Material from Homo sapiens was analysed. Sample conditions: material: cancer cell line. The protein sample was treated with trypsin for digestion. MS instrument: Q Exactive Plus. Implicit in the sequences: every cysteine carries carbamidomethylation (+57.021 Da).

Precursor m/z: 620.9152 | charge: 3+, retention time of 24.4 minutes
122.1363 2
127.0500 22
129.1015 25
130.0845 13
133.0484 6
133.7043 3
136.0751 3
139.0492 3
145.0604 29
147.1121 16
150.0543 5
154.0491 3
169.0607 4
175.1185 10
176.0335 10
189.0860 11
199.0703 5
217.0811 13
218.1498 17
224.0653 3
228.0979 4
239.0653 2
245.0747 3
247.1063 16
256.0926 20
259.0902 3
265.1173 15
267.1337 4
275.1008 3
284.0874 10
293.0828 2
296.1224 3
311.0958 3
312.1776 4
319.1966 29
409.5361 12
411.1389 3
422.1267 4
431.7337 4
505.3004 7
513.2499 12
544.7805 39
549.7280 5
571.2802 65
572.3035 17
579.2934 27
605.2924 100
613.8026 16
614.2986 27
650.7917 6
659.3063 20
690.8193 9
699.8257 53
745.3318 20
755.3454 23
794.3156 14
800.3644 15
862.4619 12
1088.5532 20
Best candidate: GSEGDCS(ph)PEDKNSVTAK
Est. probability: 99%
Lower-ranked matches: none in contention
Modifications: phosphorylation on S7
Elemental formula: C69H114N21O35PS
Theoretical neutral mass: 1859.7245 Da
Precursor error: -0.4 ppm
Share of listed intensity explained: 39%
Protein match: G patch domain-containing protein 8 (GPATCH8, Q9UKJ3)
Taxon: Homo sapiens
Precursor neutral mass: 1859.724 Da
Residues the ladder does not order: G1-S2, G4-S7, P8-E9, D10-N12, S13-V14
Ion assignments: 127.0500 = b2-H2O, 129.1015 = y1-H2O, 130.0845 = y1-NH3, 145.0604 = b2, 147.1121 = y1, 218.1498 = y2, 256.0926 = b3-H2O, 319.1966 = y3, 431.7337 = y8++, 505.3004 = y5, 544.7805 = y10++, 579.2934 = y11-H3PO4++, 659.3063 = y12-H3PO4++, 745.3318 = y14-H3PO4++, 794.3156 = y14++, 862.4619 = y8, 1088.5532 = y10